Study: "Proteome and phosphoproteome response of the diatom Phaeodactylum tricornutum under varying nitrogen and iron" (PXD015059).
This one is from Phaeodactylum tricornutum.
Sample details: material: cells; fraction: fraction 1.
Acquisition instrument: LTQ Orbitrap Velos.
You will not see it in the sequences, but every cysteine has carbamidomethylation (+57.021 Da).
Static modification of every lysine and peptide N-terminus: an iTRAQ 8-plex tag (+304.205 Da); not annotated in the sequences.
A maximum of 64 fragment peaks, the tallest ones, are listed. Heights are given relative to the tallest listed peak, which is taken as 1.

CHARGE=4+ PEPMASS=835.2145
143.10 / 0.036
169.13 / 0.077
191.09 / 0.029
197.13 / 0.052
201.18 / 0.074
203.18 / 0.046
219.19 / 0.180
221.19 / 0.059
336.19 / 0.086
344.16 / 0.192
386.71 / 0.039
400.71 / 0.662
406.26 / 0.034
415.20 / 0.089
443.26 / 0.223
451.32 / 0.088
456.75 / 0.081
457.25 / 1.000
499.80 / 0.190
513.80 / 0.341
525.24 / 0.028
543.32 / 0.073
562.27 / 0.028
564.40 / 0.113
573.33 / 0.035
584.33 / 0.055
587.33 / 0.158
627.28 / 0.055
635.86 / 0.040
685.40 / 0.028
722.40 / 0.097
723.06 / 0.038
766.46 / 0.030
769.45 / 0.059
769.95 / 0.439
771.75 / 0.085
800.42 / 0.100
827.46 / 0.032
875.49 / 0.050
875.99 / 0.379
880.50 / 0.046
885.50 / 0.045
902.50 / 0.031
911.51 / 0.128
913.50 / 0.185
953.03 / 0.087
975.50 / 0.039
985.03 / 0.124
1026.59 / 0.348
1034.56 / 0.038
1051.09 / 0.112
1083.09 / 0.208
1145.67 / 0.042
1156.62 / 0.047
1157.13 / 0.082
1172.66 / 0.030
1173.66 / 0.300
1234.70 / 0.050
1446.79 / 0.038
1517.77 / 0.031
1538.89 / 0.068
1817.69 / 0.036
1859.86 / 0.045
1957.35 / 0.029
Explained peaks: 451.32 (y(1) +K); 564.40 (y(2) +I); 766.46 (y(4) +SD); 880.50 (y(5) +N); 1538.89 (y(8) +PEK); 769.95 (y(8) 2+); 827.46 (y(9) 2+ +D); 875.99 (y(10) 2+ +P); 584.33 (y(10) 3+); 911.51 (y(11) 2+ +A); 985.03 (y(12) 2+ +M[Oxidation]); 1034.56 (y(13) 2+ +V); 1083.09 (y(14) 2+ +P); 722.40 (y(14) 3+); 1156.62 (y(15) 2+ +F); 406.26 (b(1) +T); 543.32 (b(2) +H); 336.19 (b(3) 2+ +Q); 800.42 (b(4) +E); 400.71 (b(4) 2+); 913.50 (b(5) +L); 457.25 (b(5) 2+); 1026.59 (b(6) +I); 513.80 (b(6) 2+); 1173.66 (b(7) +F); 587.33 (b(7) 2+); 635.86 (b(8) 2+ +P); 685.40 (b(9) 2+ +V); 902.50 (y(11)-H2O 2+); 953.03 (y(12)-CH4SO 2+); 1051.09 (y(14)-CH4SO 2+); 885.50 (a(5)); 1145.67 (a(7)); 169.13 (int(PV-CO)); 197.13 (int(PV)); 344.16 (int(PVM[Oxidation])); 415.20 (int(PVM[Oxidation]A)); 627.28 (int(PVM[Oxidation]APD)); 975.50 (int(PEKNSD)); 1157.13 (y(15) 2+ M+1)
Peptide call: THQELIFPVM[Oxidation]APDPEKNSDIK
Chance of being right: 99%
Modifications: oxidation on M10
Elemental formula: C128[13C]21H241N36[15N]3O44S
Cleavages seen: 17 of 20
Precursor neutral mass: 3336.829 Da